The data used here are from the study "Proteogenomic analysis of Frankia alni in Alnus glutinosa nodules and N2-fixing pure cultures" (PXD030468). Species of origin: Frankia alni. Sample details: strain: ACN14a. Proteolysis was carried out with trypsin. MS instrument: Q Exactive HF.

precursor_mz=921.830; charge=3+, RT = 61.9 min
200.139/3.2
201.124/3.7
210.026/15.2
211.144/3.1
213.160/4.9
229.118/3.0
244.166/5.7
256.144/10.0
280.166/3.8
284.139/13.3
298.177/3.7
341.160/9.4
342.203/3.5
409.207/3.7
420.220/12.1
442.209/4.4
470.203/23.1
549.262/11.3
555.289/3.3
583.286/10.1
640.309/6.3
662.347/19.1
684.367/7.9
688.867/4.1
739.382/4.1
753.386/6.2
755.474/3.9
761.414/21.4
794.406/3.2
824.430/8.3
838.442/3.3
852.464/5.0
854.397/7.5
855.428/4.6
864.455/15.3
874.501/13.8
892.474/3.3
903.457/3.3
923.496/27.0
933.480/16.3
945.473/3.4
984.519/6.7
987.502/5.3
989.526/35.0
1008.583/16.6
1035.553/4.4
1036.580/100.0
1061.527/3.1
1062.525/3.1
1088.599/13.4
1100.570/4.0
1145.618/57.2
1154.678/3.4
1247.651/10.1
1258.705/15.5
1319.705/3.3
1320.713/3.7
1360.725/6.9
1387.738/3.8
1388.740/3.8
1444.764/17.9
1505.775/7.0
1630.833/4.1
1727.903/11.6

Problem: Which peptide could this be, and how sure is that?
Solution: VLAERDPAALPWGELGVDIVIESTGR (prob. 99%)

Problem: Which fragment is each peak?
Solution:
m/z 1036.580: b10
m/z 1145.618: y11
m/z 989.526: y9
m/z 923.496: b9
m/z 470.203: int PWGE
m/z 761.414: y7
m/z 662.347: y6
m/z 1444.764: y14
m/z 1008.583: a10
m/z 1258.705: y12
m/z 864.455: y16²⁺
m/z 874.501: y8
m/z 1088.599: y10
m/z 284.139: int PW
m/z 420.220: y4
m/z 1727.903: y16
m/z 549.262: y5
m/z 583.286: int PWGEL
m/z 256.144: int PW-CO
m/z 341.160: int PWG
m/z 684.367: b6
m/z 1505.775: b14
m/z 640.309: int PWGELG
m/z 753.386: b14²⁺
m/z 852.464: b8
m/z 213.160: b2
m/z 688.867: b13²⁺
m/z 1630.833: y15
m/z 1388.740: y13 M+1
m/z 1387.738: y13
m/z 201.124: int DI-CO
m/z 1320.713: b12 M+1
m/z 342.203: int VIE
m/z 1319.705: b12
m/z 838.442: b16²⁺
m/z 211.144: int LP
m/z 229.118: int DI

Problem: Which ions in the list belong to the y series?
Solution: y4, y5, y6, y7, y8, y9, y10, y11, y12, y13, y14, y15 and y16.

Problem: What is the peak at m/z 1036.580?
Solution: It is b10 at m/z 1036.580: the first 10 residues (VLAERDPAAL), charge 1+.

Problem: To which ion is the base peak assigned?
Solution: m/z 1036.580 is due to b10, that is, the first 10 residues (VLAERDPAAL), charge 1+.

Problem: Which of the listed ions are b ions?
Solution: b2, b6, b8, b9, b10, b12, b13, b14 and b16.